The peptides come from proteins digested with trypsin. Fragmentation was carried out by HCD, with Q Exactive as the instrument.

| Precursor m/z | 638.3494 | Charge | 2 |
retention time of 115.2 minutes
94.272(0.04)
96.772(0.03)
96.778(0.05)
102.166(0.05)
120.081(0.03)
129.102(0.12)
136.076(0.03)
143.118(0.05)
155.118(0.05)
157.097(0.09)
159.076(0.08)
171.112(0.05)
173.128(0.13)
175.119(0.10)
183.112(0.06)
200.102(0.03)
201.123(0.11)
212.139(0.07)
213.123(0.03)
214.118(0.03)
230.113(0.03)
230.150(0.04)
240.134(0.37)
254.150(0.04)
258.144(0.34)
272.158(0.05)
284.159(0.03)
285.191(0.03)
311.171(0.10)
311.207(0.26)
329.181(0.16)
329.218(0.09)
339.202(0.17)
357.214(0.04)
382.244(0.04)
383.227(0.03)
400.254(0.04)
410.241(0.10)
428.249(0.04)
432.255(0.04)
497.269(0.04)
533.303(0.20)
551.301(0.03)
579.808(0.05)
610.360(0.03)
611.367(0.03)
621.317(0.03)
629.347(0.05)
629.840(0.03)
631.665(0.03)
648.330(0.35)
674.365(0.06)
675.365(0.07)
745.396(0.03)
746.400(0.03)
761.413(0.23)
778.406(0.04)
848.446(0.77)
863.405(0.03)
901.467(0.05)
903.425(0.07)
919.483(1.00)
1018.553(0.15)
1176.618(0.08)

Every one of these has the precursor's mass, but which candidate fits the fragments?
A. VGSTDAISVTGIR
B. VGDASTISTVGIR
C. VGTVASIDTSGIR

(C)

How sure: 99%
Peaks accounted for: 175.119 -> y1, 432.255 -> y4, 533.303 -> y5, 648.330 -> y6, 761.413 -> y7, 848.446 -> y8, 919.483 -> y9, 1018.553 -> y10, 1176.618 -> y12, 157.097 -> b2, 258.144 -> b3, 357.214 -> b4, 428.249 -> b5, 901.467 -> y9-H2O, 551.301 -> y11-H2O++, 579.808 -> y12-H2O++, 240.134 -> b3-H2O, 339.202 -> b4-H2O, 410.241 -> b5-H2O, 497.269 -> b6-H2O, 610.360 -> b7-H2O, 129.102 -> a2, 230.150 -> a3, 329.218 -> a4, 400.254 -> a5, 629.347 -> parent-H2O++, 629.840 -> parent-NH3++, 143.118 -> internal-VA-CO, 159.076 -> internal-GT, 171.112 -> internal-VA, 173.128 -> internal-TV-CO, 183.112 -> internal-TV-H2O, 201.123 -> internal-TV, 254.150 -> internal-TVA-H2O, 272.158 -> internal-TVA, 329.181 -> internal-GTVA